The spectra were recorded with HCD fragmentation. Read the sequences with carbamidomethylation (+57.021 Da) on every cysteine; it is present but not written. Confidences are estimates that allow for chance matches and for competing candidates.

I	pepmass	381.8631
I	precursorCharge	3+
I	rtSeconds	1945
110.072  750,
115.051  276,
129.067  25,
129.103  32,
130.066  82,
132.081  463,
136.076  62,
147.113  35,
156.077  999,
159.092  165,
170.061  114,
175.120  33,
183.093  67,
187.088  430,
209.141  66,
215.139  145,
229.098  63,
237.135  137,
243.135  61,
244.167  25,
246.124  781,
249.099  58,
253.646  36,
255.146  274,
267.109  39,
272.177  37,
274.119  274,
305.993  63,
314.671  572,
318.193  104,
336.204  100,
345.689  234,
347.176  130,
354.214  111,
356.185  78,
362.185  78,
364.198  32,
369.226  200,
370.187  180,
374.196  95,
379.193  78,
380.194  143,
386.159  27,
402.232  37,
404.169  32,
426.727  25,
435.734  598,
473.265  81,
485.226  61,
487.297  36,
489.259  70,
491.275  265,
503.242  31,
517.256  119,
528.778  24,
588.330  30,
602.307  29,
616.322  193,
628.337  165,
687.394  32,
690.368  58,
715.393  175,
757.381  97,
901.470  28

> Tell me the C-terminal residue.
The residue is histidine (H).

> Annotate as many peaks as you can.
y1 (156.077), y2 (255.146), y3 (354.214), y4 (491.275), y5 (628.337), y5^2 (314.671), y6 (757.381), y6^2 (379.193), y7^2 (435.734), y8^2 (528.778), b2 (274.119), y2-H2O (237.135), y3-H2O (336.204), y4-H2O (473.265), y6-H2O^2 (370.187), y7-H2O^2 (426.727), a2 (246.124), int. LE-CO (215.139), int. LE (243.135), int. EH-H2O (249.099), int. EH (267.109), int. LEH-H2O (362.185), int. HHV (374.196), int. LEH (380.194), int. EHH-H2O (386.159), int. EHH (404.169), int. EHHV (503.242), int. LEHH (517.256), imm H (110.072), imm W (159.092)

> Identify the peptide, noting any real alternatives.
SWLEHHVVH (confidence 99%)

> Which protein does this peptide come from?
Gamma-tubulin complex component 5 (TUBGCP5, Q96RT8), residues 214 to 222.